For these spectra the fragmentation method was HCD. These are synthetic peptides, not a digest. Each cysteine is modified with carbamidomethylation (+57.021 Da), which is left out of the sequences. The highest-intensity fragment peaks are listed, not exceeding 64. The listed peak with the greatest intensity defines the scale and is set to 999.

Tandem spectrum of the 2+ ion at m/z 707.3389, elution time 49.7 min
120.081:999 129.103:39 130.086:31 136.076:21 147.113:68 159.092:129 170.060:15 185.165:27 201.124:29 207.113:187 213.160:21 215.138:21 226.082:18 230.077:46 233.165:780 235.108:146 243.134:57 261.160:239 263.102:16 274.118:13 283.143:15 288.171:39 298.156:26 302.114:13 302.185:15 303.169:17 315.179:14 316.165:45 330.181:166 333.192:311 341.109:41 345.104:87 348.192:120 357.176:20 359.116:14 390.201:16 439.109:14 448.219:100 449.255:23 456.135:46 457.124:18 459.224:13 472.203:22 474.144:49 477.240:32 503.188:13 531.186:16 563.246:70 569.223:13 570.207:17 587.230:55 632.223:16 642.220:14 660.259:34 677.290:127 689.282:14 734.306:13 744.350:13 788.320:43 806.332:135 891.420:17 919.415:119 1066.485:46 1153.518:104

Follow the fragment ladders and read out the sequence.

The neutral mass calculated from the precursor m/z 707.3389 and charge 2+ is 1412.663 Da.

y ions, from the C-terminus, starting at water plus a proton (19.018):
y1 147.113: +128.095 = K
y2 333.192: +186.079 = W
y3 448.219: +115.027 = D
y4 563.246: +115.027 = D
y5 677.290: +114.044 = N
y6 806.332: +129.042 = E
y7 919.415: +113.083 = L/I
y8 1066.485: +147.070 = F
y9 1153.518: +87.033 = S
Subtract the last y ion from the whole peptide (MH+): 260.15 = maybe F + L/I; order not shown

b series, read from the N-terminus, beginning at a proton (1.007):
b2 261.160: +260.153 = maybe F + L/I; order not shown
b3 348.192: +87.032 = S

That gives [260.153]SFLENDDWK; these steps do not settle the rest. Leu and Ile weigh the same, so both are written L.

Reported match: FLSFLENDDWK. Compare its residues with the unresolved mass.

- FL: calculated 260.152, observed 260.153
Peptide mass: 1412.661 Da (calculated).

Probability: 99%
What each peak is: 147.113 is y1 +K; 333.192 is y2 +W; 448.219 is y3 +D; 563.246 is y4 +D; 677.290 is y5 +N; 806.332 is y6 +E; 919.415 is y7 +L; 1066.485 is y8 +F; 1153.518 is y9 +S; 261.160 is b2 +FL; 348.192 is b3 +S; 129.103 is y1-H2O; 130.086 is y1-NH3; 316.165 is y2-NH3; 660.259 is y5-NH3; 788.320 is y6-H2O; 330.181 is b3-H2O; 233.165 is a2; 201.124 is LS internal; 207.113 is SF-CO internal; 215.138 is LE-CO internal; 230.077 is ND internal; 235.108 is SF internal; 243.134 is LE internal; 274.118 is DW-CO internal; 302.114 is DW internal; 345.104 is NDD internal; 357.176 is LEN internal; 390.201 is FLE internal; 472.203 is LEND internal; 474.144 is ENDD internal; 531.186 is NDDW internal; 120.081 is imm F; 159.092 is imm W